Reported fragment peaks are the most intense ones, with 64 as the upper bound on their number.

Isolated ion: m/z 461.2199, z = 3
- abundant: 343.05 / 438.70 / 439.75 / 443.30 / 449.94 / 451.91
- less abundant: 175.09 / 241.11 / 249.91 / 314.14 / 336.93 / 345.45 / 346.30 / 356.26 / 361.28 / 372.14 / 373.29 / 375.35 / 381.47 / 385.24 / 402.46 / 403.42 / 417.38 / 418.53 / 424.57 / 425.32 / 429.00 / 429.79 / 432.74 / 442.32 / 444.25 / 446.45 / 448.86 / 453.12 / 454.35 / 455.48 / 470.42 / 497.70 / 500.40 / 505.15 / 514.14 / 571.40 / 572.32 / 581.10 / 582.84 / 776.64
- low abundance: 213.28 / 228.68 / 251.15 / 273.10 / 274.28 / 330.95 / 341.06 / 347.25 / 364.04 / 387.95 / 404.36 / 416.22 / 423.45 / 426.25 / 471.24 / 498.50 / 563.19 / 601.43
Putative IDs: {"[Gln->pyro-Glu]-QEDSGLRDHSVR": 0.99}
Chemical formula: C55H88N20O22
Mass error: -0.2 ppm
Explained intensity: 26%
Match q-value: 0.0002
Protein's organism: Homo sapiens
Precursor neutral mass: 1380.638 Da
Peak annotations:
y1 175.09
y3 361.28
y4++ 249.91
y8++ 470.42
y9++ 514.14
y9+++ 343.05
y10++ 571.40
b2 241.11
b3 356.26
b5 500.40
a2 213.28
b7++ or y6++ 385.24
parent-H2O+++ 455.48

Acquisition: This sample is of Homo sapiens origin. Sample conditions: extract: FLAG immunoprecipitate. Digestion was done with trypsin. Instrument | LTQ Orbitrap XL. Fragment m/z values are accurate only to about 0.5.